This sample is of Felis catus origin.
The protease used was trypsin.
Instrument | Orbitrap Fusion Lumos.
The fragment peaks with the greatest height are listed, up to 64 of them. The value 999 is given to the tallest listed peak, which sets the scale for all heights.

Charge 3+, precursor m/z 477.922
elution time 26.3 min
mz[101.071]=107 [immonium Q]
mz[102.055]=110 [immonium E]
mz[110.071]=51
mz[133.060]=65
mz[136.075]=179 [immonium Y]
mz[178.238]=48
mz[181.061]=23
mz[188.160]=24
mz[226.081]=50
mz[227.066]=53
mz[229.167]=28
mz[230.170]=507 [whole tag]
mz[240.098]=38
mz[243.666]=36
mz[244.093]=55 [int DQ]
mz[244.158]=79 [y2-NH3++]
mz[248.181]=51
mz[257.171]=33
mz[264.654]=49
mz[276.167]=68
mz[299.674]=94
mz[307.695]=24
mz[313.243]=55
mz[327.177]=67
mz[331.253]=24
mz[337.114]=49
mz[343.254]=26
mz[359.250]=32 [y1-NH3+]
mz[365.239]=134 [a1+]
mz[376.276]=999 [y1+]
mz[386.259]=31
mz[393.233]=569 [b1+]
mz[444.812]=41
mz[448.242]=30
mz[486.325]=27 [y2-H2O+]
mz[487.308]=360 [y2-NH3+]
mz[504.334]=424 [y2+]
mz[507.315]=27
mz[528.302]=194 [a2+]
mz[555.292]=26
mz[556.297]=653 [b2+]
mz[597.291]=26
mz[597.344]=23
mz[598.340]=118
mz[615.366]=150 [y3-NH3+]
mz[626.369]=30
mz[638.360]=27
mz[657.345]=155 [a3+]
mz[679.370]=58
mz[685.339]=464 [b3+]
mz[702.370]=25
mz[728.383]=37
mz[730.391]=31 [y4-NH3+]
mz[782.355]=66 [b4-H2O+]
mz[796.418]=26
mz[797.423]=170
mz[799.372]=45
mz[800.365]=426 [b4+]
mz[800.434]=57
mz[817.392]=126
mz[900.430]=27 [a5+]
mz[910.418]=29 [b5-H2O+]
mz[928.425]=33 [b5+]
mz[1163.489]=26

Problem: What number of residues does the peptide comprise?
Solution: 7 residues.

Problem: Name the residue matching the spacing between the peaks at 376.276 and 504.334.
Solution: The distance between the peaks is 128.058, which fits the residue mass of glutamine (Q), 128.059.

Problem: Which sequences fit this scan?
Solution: [+229.1629]-YYEDQQK[+229.1629] (0.99)